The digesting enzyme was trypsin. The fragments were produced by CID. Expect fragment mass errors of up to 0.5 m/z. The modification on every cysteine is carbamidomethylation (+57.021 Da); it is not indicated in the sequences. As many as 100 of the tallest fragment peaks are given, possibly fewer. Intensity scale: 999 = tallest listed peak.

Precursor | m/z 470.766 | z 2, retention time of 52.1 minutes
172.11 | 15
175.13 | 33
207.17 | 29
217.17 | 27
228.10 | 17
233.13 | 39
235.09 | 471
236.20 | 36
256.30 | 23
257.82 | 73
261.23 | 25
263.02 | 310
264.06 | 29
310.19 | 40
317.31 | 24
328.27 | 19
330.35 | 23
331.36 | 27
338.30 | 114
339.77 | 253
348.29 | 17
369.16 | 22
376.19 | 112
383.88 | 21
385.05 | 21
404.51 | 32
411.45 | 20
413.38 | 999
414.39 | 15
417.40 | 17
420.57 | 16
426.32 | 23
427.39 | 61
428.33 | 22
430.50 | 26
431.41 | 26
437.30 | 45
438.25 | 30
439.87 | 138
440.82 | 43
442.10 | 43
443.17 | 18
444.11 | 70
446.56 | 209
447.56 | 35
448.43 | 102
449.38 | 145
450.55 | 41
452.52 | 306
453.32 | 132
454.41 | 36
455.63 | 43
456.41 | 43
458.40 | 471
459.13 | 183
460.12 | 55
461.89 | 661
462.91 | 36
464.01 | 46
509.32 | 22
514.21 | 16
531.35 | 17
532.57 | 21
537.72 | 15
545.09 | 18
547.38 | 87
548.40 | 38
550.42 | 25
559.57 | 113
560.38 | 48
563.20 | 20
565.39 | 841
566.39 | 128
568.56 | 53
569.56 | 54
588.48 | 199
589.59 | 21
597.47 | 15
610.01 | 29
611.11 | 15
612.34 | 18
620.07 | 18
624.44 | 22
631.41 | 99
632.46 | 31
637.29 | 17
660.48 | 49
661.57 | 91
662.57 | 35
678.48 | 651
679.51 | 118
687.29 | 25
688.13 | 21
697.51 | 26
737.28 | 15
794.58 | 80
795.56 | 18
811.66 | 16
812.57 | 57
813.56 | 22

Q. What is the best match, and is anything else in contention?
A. DFIVRYK (0.95)

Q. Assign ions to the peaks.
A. 413.38 [y6²⁺] | 565.39 [y4] | 461.89 [prec-H2O²⁺] | 678.48 [y5] | 235.09 [a2] | 263.02 [b2] | 339.77 [y5²⁺] | 449.38 [y3-NH3] | 566.39 [y4+i] | 679.51 [y5+i] | 376.19 [b3] | 631.41 [b5] | 547.38 [y4-H2O] | 794.58 [b6] | 450.55 [y3-NH3+i] | 310.19 [y2] | 632.46 [b5+i] | 795.56 [b6+i]